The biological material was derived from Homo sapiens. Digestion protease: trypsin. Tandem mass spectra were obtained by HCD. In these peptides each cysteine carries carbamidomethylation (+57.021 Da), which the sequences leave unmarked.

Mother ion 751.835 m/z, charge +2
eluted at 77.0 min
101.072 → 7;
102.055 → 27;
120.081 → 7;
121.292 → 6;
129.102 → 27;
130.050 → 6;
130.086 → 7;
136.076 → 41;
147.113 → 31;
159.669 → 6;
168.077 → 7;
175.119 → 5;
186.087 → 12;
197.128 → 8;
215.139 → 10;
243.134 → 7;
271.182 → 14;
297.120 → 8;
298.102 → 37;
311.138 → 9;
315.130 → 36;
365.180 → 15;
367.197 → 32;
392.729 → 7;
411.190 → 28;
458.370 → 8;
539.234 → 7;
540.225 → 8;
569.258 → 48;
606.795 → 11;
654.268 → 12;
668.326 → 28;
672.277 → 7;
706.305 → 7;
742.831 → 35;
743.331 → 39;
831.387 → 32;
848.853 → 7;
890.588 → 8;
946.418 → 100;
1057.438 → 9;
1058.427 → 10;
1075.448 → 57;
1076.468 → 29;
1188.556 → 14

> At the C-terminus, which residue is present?
K, that is, lysine.

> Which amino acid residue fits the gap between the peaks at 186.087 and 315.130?
The gap equals 129.043 and corresponds to glutamate (E), which has a residue mass of 129.043.

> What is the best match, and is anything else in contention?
{"QGELEN[Deamidated]YVSDGYK": "99%"}

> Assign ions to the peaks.
101.072 = a1 | 102.055 = imm E | 129.102 = y1-H2O | 130.086 = y1-NH3 | 136.076 = imm Y | 147.113 = y1 | 168.077 = b2-H2O | 186.087 = b2 | 215.139 = EL-CO internal | 243.134 = EL internal | 297.120 = b3-H2O | 298.102 = b3-NH3 | 315.130 = b3 | 367.197 = y3 | 411.190 = b4-NH3 | 540.225 = b5-NH3 | 569.258 = y5 | 654.268 = b6-H2O | 668.326 = y6 | 672.277 = b6 | 742.831 = p-H2O++ | 743.331 = p-H2O++ iso1 | 831.387 = y7 | 946.418 = y8 | 1057.438 = y9-H2O | 1058.427 = y9-NH3 | 1075.448 = y9

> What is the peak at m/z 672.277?
At m/z 672.277 the ion is b6, which denotes the first 6 residues (QGELEN), charge 1+.

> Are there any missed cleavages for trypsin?
No missed cleavages.